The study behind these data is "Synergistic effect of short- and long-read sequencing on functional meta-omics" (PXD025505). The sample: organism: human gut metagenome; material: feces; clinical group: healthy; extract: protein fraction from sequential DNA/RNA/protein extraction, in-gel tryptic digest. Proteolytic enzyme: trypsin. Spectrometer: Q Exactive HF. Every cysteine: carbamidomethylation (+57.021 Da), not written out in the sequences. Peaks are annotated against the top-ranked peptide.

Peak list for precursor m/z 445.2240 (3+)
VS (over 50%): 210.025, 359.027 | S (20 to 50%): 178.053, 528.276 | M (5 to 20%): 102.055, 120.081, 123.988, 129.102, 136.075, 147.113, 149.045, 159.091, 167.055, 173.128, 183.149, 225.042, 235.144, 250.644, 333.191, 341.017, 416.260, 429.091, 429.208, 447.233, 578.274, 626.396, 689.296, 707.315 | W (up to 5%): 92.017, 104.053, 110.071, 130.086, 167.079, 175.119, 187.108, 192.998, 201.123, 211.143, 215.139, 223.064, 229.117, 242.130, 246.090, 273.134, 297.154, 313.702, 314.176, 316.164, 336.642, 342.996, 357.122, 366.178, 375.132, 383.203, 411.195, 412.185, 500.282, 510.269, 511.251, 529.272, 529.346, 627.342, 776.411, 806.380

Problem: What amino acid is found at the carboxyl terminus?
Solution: K, that is, lysine.

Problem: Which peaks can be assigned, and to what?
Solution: 102.055 = imm(E), 104.053 = imm(M), 129.102 = y1-18, 130.086 = y1-17, 147.113 = y1, 159.091 = imm(W), 297.154 = b3-17, 316.164 = y2-17, 333.191 = y2, 357.122 = internal EMN-18, 375.132 = internal EMN, 411.195 = b4-18, 412.185 = b4-17, 429.208 = b4, 447.233 = y3, 500.282 = a5, 510.269 = b5-18, 511.251 = b5-17, 528.276 = b5, 578.274 = y4, 627.342 = b6, 707.315 = y5, 806.380 = y6

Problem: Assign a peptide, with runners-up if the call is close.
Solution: KGQDVVEMNWK [secure, 99%]

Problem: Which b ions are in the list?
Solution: b4, b5 and b6.

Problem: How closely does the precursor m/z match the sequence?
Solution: The expected m/z is 445.2238, making the error +0.4 ppm.

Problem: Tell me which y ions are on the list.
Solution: y1, y2, y3, y4, y5 and y6.